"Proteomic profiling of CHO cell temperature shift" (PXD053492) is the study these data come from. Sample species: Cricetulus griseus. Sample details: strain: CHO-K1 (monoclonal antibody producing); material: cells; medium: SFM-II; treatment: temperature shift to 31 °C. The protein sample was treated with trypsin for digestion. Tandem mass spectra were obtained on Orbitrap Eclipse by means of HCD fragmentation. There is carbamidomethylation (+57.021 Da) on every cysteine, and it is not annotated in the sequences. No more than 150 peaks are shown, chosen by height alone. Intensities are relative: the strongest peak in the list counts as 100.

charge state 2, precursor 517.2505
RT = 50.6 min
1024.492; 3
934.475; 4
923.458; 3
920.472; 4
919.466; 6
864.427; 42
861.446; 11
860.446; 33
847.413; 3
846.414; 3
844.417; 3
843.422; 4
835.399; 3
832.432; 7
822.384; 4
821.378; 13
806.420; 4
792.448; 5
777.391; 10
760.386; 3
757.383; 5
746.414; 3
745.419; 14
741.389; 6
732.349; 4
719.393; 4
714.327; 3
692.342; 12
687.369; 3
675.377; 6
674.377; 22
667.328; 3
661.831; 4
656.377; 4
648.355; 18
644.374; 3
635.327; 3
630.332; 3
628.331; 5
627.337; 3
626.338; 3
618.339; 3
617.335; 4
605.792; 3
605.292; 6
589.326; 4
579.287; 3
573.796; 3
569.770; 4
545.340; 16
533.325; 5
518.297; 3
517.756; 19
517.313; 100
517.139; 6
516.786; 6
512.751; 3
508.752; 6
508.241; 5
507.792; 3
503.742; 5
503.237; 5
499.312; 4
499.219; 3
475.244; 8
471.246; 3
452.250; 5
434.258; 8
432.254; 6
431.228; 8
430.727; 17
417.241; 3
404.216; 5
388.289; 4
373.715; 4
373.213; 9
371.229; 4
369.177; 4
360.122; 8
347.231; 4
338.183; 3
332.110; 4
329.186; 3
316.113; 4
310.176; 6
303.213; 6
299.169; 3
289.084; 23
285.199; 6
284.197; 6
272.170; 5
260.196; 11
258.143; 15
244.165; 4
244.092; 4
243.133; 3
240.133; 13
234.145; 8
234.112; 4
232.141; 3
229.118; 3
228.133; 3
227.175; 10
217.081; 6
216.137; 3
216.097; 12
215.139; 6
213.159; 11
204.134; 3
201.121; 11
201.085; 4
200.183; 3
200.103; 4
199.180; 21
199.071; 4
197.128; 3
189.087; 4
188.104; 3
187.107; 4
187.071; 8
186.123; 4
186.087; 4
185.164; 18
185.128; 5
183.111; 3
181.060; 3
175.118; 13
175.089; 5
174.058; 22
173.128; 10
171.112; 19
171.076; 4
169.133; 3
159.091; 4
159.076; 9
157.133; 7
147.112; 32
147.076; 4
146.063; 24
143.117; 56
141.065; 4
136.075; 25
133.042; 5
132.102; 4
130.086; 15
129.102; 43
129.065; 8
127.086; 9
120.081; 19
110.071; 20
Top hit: [+42.0106]-MDAELERK, almost certain, 99%
Modified residues: acetylation on the N-terminus
Molecular formula: C42H72N12O16S
Monoisotopic mass: 1032.4910 Da
Matched intensity: 26%
Backbone bonds with an ion: 7 of 7
Protein match: Biliverdin reductase A (Blvra, A0A8C2QCP6)
Protein positions: 1-8
Organism: Cricetulus griseus
Stretches of unproven order: none
Peak annotations: 129.102 = y1-H2O, 860.446 = y7, 147.112 = y1, 146.063 = a1, 289.084 = b2, 174.058 = b1, 674.377 = y5, 430.727 = y7++, 545.340 = y4, 130.086 = y1-NH3, 745.419 = y6, 861.446 = y7 iso1, 373.213 = y6++, 360.122 = b3, 431.228 = y7++ iso1, 303.213 = y2, 432.254 = y3, 675.377 = y5 iso1, 508.241 = parent-H2O++, 373.715 = y6++ iso1, 316.113 = internal DAE, 843.422 = y7-NH3, 656.377 = y5-H2O
Probable co-eluting peptide: GLSEDVSISK, 2+, precursor 517.77. Ions: 171.112 = b2, 234.145 = y2, 258.143 = b3, 434.258 = y4, 533.325 = y5, 648.355 = y6, 864.427 = y8